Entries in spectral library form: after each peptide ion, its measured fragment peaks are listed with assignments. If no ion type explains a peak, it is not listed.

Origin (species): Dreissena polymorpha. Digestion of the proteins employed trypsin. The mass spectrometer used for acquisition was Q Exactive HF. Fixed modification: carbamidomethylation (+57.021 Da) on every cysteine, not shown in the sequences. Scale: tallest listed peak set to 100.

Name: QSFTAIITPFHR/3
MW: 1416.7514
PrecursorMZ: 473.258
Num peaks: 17
101.071 10 a1
110.072 13 imm(H)
120.081 57 imm(F)
175.119 31 y1
215.139 10 internal IT
278.654 29 y4++
295.153 7 y2-NH3
312.178 14 y2
329.178 8 y5++
459.246 22 y3
517.242 28 b5-H2O
539.278 10 y4-NH3
556.299 100 y4
613.317 16 b11-H2O++
630.325 23 b6-H2O
657.346 49 y5
770.430 28 y6
Certainty: very high

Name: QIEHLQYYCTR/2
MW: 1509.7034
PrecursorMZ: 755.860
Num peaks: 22
110.071 82 imm(H)
133.043 7 imm(C(cam))
136.076 27 imm(Y)
175.118 44 y1
214.155 32 a2
224.141 9 b2-H2O
249.098 9 internal EH-H2O
251.151 10 internal HL
267.108 12 internal EH
353.181 8 b3-H2O
490.242 8 b4-H2O
491.226 38 b4-NH3
508.251 9 b4
570.768 13 y8++
599.263 26 y4
746.853 42 prec-H2O++
747.349 56 prec-NH3++
762.323 38 y5
890.381 100 y6
1003.467 77 y7
1140.524 36 y8
1269.565 35 y9
Certainty: very high

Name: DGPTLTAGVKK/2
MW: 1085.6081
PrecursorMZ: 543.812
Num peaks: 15
84.081 58 imm(K-NH3)
86.097 43 imm(L/I)
129.102 100 y1-H2O
130.086 21 y1-NH3
147.113 37 y1
275.207 31 y2
353.144 20 b4-H2O
400.256 13 y8-H2O++
431.297 15 y4
457.788 25 y9++
486.300 11 y10++
502.335 18 y5
603.385 56 y6
716.463 48 y7
817.516 37 y8
Certainty: very high